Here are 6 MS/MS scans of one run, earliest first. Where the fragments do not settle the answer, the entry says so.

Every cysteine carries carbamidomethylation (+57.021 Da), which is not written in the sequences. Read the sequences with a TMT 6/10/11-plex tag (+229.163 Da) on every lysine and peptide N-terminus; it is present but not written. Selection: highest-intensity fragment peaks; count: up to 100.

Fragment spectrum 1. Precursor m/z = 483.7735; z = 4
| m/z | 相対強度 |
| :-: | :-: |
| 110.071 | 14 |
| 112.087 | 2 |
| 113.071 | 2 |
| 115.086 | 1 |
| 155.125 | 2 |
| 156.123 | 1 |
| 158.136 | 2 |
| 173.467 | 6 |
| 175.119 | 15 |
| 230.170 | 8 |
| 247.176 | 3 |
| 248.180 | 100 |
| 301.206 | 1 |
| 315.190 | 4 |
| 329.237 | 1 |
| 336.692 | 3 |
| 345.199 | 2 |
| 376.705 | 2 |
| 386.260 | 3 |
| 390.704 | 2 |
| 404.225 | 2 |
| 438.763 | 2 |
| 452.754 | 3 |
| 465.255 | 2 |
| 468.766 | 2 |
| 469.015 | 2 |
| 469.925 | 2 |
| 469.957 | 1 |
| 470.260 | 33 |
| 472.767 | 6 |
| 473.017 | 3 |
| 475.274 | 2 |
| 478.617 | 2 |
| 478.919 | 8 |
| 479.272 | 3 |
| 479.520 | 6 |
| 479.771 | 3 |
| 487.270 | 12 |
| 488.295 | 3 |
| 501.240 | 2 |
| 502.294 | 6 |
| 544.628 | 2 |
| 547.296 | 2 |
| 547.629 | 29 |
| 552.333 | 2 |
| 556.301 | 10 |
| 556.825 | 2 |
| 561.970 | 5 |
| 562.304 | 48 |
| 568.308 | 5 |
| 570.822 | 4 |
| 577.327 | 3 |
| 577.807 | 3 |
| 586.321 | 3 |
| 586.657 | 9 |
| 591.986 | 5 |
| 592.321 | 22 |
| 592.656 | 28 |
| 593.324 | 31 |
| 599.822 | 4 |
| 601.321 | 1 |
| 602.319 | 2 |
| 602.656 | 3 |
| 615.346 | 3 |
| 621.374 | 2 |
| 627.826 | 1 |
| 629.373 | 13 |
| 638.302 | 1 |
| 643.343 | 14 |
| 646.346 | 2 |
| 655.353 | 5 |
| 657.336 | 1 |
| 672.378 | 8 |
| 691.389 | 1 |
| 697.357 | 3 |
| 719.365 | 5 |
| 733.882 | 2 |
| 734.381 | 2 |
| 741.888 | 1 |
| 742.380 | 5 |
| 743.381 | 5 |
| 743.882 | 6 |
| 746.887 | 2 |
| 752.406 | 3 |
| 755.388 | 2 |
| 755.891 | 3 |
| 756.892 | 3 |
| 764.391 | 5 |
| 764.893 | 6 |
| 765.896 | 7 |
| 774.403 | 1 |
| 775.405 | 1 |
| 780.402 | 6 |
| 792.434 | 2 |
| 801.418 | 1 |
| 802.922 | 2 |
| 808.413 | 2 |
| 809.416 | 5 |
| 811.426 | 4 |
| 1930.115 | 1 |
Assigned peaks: none
Match: not identified
Measured neutral mass: 1931.065 Da

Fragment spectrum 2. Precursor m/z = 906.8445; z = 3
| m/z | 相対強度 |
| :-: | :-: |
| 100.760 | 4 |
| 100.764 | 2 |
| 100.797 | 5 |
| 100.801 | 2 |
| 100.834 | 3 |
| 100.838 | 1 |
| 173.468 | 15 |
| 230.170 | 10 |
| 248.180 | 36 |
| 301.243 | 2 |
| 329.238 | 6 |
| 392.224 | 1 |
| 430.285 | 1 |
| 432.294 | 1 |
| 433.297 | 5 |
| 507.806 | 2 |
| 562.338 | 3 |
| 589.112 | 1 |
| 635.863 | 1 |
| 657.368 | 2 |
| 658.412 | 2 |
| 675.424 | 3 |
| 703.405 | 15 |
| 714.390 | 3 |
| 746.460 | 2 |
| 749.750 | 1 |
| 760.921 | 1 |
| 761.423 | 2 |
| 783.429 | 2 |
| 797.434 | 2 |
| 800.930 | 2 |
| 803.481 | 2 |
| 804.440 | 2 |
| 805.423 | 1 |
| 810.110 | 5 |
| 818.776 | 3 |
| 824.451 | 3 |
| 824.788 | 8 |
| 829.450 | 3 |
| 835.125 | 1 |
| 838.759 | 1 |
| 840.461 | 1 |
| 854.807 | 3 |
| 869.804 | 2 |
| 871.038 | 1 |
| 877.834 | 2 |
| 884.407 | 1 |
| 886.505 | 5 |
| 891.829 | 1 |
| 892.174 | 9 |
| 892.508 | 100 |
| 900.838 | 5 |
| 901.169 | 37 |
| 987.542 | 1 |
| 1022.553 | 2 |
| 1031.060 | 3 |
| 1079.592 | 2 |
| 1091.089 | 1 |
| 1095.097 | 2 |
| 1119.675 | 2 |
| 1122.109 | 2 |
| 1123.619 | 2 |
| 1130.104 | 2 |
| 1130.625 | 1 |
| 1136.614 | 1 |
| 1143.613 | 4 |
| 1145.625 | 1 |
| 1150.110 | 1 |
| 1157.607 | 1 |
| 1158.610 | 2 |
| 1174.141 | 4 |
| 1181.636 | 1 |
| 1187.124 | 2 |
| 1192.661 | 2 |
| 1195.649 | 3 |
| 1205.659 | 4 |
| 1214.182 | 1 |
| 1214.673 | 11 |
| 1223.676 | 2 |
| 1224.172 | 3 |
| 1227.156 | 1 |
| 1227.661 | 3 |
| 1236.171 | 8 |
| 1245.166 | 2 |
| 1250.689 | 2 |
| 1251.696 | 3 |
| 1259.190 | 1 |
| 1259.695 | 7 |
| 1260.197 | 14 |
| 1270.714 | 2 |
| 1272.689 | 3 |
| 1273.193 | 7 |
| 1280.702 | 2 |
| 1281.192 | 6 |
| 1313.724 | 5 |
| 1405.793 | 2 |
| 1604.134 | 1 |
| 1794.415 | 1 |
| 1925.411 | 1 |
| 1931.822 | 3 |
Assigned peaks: none
Match: unidentified
Measured neutral mass: 2717.512 Da

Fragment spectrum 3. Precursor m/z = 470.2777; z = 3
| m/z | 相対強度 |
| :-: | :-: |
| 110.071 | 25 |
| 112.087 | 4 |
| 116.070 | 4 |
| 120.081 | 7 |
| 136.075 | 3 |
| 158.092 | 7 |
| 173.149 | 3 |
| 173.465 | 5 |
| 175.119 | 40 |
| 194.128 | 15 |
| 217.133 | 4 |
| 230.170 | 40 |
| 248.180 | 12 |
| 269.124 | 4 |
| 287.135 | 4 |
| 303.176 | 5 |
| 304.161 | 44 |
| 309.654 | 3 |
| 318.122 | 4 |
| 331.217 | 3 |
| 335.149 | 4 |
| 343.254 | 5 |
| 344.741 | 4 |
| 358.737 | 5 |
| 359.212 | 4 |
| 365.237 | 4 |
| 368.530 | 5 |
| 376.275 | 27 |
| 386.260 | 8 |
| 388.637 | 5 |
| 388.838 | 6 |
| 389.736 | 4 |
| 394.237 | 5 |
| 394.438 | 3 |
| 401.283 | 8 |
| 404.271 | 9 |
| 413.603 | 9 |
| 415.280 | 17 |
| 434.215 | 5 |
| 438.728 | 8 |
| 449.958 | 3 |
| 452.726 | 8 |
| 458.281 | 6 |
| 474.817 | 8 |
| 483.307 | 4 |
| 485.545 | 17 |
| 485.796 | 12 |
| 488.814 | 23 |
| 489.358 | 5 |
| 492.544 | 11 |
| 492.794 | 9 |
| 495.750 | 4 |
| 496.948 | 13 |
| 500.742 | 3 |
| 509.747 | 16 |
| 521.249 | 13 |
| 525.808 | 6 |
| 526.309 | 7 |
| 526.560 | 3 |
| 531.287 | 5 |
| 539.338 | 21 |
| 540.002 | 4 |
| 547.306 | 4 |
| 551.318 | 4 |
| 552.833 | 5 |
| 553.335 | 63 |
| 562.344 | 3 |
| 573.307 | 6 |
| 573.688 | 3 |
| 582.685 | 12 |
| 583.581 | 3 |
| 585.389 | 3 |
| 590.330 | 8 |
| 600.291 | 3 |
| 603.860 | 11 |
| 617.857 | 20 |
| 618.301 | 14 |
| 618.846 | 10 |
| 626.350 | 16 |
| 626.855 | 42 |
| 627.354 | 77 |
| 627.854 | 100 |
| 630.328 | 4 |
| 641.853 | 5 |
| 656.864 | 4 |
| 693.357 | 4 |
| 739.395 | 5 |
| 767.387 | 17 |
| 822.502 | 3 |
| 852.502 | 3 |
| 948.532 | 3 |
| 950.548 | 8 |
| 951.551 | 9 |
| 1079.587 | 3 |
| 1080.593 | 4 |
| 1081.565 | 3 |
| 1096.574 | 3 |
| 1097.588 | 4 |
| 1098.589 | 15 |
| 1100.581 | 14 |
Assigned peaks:
ion	m/z
y1	175.119
y2	304.161
y5	693.357
y6^2	525.808
b1	359.212
b2^2	358.737
b3^2	415.280
b4^2	488.814
b5^2	553.335
b6^2	617.857
y1-17	158.092
y2-17	287.135
a1	331.217
R-17 immonium	112.087
F immonium	120.081
whole tag	230.170
y6^2+i	526.309
Match: EKLFEER
Estimated confidence: 80%
Measured neutral mass: 1407.811 Da

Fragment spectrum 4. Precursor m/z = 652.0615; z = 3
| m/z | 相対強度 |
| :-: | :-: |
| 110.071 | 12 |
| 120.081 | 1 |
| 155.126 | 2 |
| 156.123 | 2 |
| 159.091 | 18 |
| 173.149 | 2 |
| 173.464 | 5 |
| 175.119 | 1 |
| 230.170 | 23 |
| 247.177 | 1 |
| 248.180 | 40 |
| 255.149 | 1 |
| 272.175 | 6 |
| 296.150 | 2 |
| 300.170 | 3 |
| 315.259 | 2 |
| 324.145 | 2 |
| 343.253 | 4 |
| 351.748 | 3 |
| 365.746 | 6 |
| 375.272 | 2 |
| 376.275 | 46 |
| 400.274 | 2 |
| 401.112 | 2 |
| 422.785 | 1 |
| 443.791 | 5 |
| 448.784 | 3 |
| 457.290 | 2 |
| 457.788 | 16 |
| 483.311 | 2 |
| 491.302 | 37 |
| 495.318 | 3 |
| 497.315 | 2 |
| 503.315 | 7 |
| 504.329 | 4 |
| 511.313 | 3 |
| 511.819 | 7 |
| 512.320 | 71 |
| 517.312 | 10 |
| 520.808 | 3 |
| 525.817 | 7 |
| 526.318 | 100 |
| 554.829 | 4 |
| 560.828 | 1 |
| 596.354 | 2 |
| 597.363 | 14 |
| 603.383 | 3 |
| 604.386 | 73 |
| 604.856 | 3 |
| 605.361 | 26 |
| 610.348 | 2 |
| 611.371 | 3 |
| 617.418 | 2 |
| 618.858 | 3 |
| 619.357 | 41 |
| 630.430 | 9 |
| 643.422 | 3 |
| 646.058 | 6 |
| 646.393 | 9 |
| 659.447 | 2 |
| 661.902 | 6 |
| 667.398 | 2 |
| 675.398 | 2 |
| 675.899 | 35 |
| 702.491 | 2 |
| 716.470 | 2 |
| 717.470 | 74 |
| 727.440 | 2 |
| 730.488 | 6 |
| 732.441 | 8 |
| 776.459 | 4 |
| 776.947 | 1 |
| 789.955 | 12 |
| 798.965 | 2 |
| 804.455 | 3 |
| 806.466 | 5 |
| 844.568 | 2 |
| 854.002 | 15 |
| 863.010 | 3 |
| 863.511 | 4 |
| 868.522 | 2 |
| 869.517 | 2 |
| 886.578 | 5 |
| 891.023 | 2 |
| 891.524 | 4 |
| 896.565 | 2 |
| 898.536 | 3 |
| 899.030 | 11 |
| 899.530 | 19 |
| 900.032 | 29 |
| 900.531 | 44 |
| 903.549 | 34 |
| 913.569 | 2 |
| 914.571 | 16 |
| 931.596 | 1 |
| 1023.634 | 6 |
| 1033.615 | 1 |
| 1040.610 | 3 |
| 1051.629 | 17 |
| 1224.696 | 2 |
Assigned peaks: none
Match: not identified
Measured neutral mass: 1953.163 Da

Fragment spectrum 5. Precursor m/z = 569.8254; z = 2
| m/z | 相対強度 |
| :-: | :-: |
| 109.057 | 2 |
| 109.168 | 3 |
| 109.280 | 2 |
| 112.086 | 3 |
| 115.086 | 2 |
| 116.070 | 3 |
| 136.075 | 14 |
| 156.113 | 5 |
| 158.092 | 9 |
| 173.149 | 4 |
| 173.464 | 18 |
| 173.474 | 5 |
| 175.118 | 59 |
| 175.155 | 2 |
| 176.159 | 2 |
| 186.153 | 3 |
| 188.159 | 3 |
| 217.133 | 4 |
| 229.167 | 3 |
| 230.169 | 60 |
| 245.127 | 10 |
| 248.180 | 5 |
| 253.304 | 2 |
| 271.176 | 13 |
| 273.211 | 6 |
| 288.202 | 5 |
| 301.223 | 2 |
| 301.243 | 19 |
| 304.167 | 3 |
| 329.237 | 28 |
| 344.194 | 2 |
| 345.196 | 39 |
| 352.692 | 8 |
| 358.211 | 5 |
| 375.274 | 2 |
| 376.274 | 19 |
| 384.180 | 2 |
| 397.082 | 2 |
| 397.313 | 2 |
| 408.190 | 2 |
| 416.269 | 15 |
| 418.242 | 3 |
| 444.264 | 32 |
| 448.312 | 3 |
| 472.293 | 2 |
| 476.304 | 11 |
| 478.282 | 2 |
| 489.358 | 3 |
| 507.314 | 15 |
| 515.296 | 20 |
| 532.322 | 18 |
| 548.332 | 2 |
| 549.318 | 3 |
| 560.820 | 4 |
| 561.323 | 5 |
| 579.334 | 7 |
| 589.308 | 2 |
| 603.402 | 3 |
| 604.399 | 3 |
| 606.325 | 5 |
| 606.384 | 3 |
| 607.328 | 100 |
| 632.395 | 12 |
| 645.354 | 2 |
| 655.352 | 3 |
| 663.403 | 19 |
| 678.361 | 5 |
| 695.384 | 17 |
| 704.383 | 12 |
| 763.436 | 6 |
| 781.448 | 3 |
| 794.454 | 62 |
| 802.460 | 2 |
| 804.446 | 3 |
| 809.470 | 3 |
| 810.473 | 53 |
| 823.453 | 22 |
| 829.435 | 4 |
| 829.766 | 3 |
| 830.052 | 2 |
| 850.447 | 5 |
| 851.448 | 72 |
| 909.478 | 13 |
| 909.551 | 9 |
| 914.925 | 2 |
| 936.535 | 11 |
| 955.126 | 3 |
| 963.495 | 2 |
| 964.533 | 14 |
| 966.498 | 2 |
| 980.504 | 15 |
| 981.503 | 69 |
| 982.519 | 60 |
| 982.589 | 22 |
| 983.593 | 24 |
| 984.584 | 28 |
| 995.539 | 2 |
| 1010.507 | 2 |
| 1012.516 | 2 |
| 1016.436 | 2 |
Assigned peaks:
ion	m/z
y1	175.118
y2	288.202
y4	532.322
y5	695.384
y6	794.454
b1	345.196
b2	444.264
b3	607.328
b4	704.383
b5	851.448
b6	964.533
y1-17	158.092
y2-17	271.176
y3-17	418.242
y4-17	515.296
y5-17	678.361
a2	416.269
a3	579.334
a5	823.453
a6	936.535
p-18^2	560.820
int. PF-28	217.133
int. PF	245.127
int. PFI	358.211
int. YPF	408.190
R-17 immonium	112.086
Y immonium	136.075
whole tag	230.169
p-18^2+i	561.323
Match: DVYPFIR
Estimated confidence: 90%
Modifications: only the fixed ones
Monoisotopic mass: 1137.6385 Da
Explained intensity: 52%
Measured neutral mass: 1137.636 Da

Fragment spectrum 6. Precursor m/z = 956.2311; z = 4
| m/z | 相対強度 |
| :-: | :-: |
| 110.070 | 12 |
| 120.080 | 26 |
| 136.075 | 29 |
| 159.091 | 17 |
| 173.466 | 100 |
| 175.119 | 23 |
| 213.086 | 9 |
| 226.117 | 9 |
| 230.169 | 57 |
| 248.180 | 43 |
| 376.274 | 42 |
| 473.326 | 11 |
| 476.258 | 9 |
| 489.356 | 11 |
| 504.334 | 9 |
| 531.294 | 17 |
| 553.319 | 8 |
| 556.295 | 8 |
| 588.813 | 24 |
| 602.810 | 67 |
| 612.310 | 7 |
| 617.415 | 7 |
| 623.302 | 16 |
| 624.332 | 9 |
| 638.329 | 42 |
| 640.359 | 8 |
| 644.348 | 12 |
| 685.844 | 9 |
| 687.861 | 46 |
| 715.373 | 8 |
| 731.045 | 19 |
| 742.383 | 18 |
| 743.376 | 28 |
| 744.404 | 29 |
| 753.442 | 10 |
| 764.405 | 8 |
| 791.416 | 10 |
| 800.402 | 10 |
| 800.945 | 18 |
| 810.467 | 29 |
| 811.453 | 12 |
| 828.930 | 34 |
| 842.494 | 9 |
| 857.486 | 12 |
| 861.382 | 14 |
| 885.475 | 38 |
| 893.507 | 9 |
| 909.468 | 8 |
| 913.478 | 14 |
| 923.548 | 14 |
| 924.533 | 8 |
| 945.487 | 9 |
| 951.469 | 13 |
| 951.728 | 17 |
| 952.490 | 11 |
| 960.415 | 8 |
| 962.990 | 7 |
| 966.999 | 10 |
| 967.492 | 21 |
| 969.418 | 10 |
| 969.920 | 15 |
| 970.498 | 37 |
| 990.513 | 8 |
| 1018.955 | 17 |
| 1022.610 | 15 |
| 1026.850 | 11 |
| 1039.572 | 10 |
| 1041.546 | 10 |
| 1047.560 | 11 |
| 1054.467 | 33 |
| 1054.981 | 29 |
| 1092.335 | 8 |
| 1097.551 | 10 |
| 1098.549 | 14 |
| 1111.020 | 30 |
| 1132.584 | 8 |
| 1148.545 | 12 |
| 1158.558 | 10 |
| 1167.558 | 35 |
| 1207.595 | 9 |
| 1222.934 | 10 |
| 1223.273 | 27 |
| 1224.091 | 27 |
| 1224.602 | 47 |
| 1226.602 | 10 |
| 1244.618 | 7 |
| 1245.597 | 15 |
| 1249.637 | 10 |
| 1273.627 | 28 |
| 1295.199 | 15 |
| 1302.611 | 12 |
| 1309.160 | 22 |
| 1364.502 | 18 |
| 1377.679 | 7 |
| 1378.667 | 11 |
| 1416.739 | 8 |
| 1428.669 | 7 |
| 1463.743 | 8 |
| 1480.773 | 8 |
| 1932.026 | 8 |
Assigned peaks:
ion	m/z
y1	175.119
y4	476.258
y6	644.348
y7	791.416
y10	1148.545
y11	1245.597
y11^2	623.302
y12	1302.611
b4	640.359
b5	753.442
b6	810.467
b7	923.548
b8	1022.610
b12	1480.773
b12-17	1463.743
p-18^4	951.728
F immonium	120.080
whole tag	230.169
Match: APQNLGIVVDDEPQNSTVNIDAGPPMEFPAPFGR
Estimated confidence: 90%
Modifications: only the fixed ones
Monoisotopic mass: 3820.8933 Da
Explained intensity: 17%
Measured neutral mass: 3820.895 Da

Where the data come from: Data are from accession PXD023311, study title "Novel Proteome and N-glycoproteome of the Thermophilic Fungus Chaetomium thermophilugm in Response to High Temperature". Species sampled: Thermochaetoides thermophila. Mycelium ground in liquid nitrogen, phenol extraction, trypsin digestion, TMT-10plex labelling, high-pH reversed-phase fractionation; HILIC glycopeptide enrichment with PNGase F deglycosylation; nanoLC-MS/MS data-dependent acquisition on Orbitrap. Recorded for this sample: strain: CGMCC 3.17990; material: mycelium; medium: CCM medium; time: 3 days growth; temperature: 30, 50 and 55 °C mixed in one TMT set; fraction: 13. Digest: trypsin. Fragment spectra were generated by HCD and measured on Q Exactive Plus.